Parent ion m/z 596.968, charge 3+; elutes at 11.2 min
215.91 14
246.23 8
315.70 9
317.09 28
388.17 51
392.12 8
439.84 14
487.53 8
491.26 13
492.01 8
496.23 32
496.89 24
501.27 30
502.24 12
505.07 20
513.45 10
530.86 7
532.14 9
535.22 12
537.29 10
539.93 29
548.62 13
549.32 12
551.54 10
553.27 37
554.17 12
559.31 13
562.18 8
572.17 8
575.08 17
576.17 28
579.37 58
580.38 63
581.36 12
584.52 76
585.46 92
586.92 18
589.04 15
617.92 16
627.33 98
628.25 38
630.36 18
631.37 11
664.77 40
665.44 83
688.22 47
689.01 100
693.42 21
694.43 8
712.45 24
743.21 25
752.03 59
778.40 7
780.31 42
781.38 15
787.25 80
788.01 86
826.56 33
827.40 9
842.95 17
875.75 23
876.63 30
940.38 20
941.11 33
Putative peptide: NTAQTDHQISVGVQYK 0.90
Elemental formula: C76H121N23O27
Monoisotopic mass: 1787.8802 Da
Intensity explained: 20%
Precursor neutral mass: 1787.882 Da
Stretches of unproven order: N1-T2, T5-I9, V11-G12, V13-K16
Matched peaks: 537.29 y4+, 693.42 y6+, 780.31 y7+, 688.22 y12++, 752.03 y13++, 787.25 y14++, 215.91 b2+, 548.62 b10++, 778.40 y14-H2O++, 439.84 b8-H2O++, 539.93 b10-H2O++, 617.92 b12-H2O++, 694.43 y6+ M+1, 781.38 y7+ M+1

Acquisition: Enzyme used for proteolysis: trypsin. Acquired on LTQ Orbitrap. Fragments were measured at unit resolution, so match them within 0.5 m/z.